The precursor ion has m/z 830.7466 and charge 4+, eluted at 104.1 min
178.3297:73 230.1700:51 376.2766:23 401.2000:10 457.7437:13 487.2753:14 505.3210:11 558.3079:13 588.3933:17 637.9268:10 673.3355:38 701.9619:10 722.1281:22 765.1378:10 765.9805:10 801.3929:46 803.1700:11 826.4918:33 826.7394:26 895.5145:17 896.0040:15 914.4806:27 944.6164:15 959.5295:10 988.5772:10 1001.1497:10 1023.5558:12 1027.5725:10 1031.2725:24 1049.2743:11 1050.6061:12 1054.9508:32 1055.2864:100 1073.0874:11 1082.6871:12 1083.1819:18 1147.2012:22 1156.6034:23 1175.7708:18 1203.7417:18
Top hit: (tmt)-GAEADQIIEYLK(tmt)QQVSLLK(tmt)EK(tmt)
Posterior probability: 0.99
Modifications: a TMT 6/10/11-plex tag on the N-terminus, a TMT 6/10/11-plex tag on K12, a TMT 6/10/11-plex tag on K19 and a TMT 6/10/11-plex tag on K21
Calculated monoisotopic mass: 3318.9574 Da
Precursor mass error: -0.0 ppm
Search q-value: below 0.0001
From protein: Aminoacyl tRNA synthase complex-interacting multifunctional protein 1 (AIMP1, Q12904)
Protein positions: 15-35
Taxon: Homo sapiens
Assigned peaks: 230.17 = intact tag | 376.28 = y1 | 487.28 = b3 | 505.32 = y2 | 558.31 = b4 | 588.39 = y6^2+ | 637.93 = y7^2+ | 673.34 = b5 | 701.96 = y8^2+ | 722.13 = y12^3+ | 765.14 = y13^3+ | 765.98 = y9^2+ | 801.39 = b6 | 826.49 = parent-NH3^4+ | 826.74 = parent-NH3^4+ isotope | 895.51 = b12^2+ | 914.48 = b7 | 944.62 = y10^2+ | 959.53 = b13^2+ | 1001.15 = y11^2+ | 1023.56 = b14^2+ | 1027.57 = b8 | 1073.09 = b15^2+ | 1082.69 = y12^2+ | 1083.18 = y12^2+ isotope | 1147.20 = y13^2+ | 1156.60 = b9 | 1175.77 = y6 | 1203.74 = y14^2+

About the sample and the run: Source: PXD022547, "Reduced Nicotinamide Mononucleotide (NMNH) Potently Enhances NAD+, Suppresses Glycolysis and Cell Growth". The sample was sourced from Homo sapiens. Experimental condition: material: cultured cells. Proteolysis was carried out with trypsin. Fragment spectra were generated by HCD and measured on Orbitrap Fusion Lumos.